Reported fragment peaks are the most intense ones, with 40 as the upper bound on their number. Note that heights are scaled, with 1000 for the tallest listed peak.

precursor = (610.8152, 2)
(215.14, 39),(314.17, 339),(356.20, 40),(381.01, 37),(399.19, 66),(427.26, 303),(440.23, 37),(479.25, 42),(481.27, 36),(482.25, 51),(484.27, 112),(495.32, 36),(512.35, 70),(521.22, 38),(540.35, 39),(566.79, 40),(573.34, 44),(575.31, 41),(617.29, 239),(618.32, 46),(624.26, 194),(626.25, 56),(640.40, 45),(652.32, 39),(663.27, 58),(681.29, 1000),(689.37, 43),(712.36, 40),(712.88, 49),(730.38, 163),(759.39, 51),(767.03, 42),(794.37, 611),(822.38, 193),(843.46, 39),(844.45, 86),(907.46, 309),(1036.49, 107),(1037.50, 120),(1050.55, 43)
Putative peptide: AIELLGGEM[Oxidation]GSK
Confidence in the match: very strong
PTMs: oxidation on M9
Chemical formula: C51H89N13O19S
Error: +3.3 ppm
Cleavages seen: 6 of 11
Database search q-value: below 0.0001
Species: Brucella abortus
Observed mass: 1219.616 Da
Interpreted peaks: b3 at 314.17; b4 at 427.26; a5 at 512.35; b5 at 540.35; y11-NH3²⁺ at 566.79; y11²⁺ at 575.31; y7-CH4SO at 617.29; y6 at 624.26; y7-H2O at 663.27; y7 at 681.29; y8-CH4SO at 730.38; y8 at 794.37; y9-CH4SO at 843.46; y9 at 907.46; y10 at 1036.49; y10 iso1 at 1037.50

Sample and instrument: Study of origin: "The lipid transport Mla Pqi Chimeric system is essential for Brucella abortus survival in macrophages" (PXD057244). The sample was prepared from Brucella abortus. The sample: material: cell lysate; extract: Strep-tag affinity pull-down of MpcA (MagStrep XT beads). Protease: trypsin. Acquired on timsTOF Pro.